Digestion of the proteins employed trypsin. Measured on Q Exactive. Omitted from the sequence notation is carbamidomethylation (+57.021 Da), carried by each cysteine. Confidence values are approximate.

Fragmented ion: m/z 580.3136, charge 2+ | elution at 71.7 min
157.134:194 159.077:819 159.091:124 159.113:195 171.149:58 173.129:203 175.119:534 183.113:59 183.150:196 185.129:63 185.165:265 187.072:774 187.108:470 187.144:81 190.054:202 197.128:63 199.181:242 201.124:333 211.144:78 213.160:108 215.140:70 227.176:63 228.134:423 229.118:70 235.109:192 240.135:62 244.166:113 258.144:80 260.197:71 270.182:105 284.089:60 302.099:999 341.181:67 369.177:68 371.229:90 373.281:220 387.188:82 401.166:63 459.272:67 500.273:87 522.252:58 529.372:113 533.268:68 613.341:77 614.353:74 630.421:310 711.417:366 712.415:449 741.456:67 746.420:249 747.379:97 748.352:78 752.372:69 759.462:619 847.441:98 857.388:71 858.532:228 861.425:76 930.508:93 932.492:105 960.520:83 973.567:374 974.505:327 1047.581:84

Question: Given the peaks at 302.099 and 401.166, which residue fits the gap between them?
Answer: Measured gap 99.067 versus residue mass 99.068: a match to valine (V).

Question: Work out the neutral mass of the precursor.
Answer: Using (m/z − 1.00728) × 2, the mass is 1158.613 Da.

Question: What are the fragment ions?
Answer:
* 159.077 = a2
* 187.072 = b2
* 240.135 = internal TGV-H2O
* 258.144 = internal TGV
* 260.197 = y2
* 270.182 = internal GVL
* 284.089 = b3-H2O
* 302.099 = b3
* 371.229 = y7-H2O^2
* 373.281 = y3
* 387.188 = internal VETG
* 401.166 = b4
* 529.372 = y5
* 630.421 = y6
* 741.456 = y7-H2O
* 759.462 = y7
* 858.532 = y8
* 973.567 = y9

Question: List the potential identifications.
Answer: DADVETGVLIK
Est. probability: 0.99
Runners-up: nothing close